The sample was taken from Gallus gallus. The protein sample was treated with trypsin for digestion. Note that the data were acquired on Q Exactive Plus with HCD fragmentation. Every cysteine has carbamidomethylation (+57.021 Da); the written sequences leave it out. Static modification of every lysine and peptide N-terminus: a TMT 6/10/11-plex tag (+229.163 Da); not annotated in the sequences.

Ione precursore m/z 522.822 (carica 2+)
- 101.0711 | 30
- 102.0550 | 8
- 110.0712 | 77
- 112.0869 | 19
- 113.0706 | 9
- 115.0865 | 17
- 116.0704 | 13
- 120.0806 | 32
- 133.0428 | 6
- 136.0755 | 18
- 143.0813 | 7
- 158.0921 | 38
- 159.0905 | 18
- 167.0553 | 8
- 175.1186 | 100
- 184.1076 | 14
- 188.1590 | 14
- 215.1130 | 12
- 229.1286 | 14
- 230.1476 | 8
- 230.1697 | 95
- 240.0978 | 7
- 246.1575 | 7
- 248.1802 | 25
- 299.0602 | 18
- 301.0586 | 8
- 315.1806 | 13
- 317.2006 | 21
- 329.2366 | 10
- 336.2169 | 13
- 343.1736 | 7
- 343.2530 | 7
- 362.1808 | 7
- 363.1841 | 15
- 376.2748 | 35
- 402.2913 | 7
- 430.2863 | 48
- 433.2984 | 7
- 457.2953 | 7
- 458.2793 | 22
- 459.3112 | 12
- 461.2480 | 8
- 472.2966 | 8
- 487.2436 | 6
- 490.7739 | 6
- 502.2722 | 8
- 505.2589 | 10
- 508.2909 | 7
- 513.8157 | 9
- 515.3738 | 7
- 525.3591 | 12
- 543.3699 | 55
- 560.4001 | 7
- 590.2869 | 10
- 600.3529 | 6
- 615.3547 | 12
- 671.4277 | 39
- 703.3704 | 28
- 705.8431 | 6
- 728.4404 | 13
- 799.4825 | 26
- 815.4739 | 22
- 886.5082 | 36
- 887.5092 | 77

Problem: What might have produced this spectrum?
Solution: SILQQAR
Conf.: very strong
Next best: none in contention

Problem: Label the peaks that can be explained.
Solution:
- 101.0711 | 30 imm. Q
- 102.0550 | 8 ?
- 110.0712 | 77 ?
- 112.0869 | 19 imm. R-NH3
- 113.0706 | 9 ?
- 115.0865 | 17 ?
- 116.0704 | 13 ?
- 120.0806 | 32 ?
- 133.0428 | 6 ?
- 136.0755 | 18 ?
- 143.0813 | 7 ?
- 158.0921 | 38 y1-NH3
- 159.0905 | 18 ?
- 167.0553 | 8 ?
- 175.1186 | 100 y1
- 184.1076 | 14 ?
- 188.1590 | 14 ?
- 215.1130 | 12 ?
- 229.1286 | 14 y2-NH3
- 230.1476 | 8 ?
- 230.1697 | 95 cleaved tag
- 240.0978 | 7 ?
- 246.1575 | 7 y2
- 248.1802 | 25 ?
- 299.0602 | 18 ?
- 301.0586 | 8 ?
- 315.1806 | 13 ?
- 317.2006 | 21 b1
- 329.2366 | 10 ?
- 336.2169 | 13 ?
- 343.1736 | 7 ?
- 343.2530 | 7 ?
- 362.1808 | 7 ?
- 363.1841 | 15 ?
- 376.2748 | 35 ?
- 402.2913 | 7 a2
- 430.2863 | 48 b2
- 433.2984 | 7 ?
- 457.2953 | 7 ?
- 458.2793 | 22 ?
- 459.3112 | 12 ?
- 461.2480 | 8 ?
- 472.2966 | 8 ?
- 487.2436 | 6 ?
- 490.7739 | 6 ?
- 502.2722 | 8 y4
- 505.2589 | 10 ?
- 508.2909 | 7 ?
- 513.8157 | 9 precursor-H2O^2
- 515.3738 | 7 a3
- 525.3591 | 12 b3-H2O
- 543.3699 | 55 b3
- 560.4001 | 7 ?
- 590.2869 | 10 ?
- 600.3529 | 6 ?
- 615.3547 | 12 y5
- 671.4277 | 39 b4
- 703.3704 | 28 ?
- 705.8431 | 6 ?
- 728.4404 | 13 y6
- 799.4825 | 26 b5
- 815.4739 | 22 ?
- 886.5082 | 36 ?
- 887.5092 | 77 ?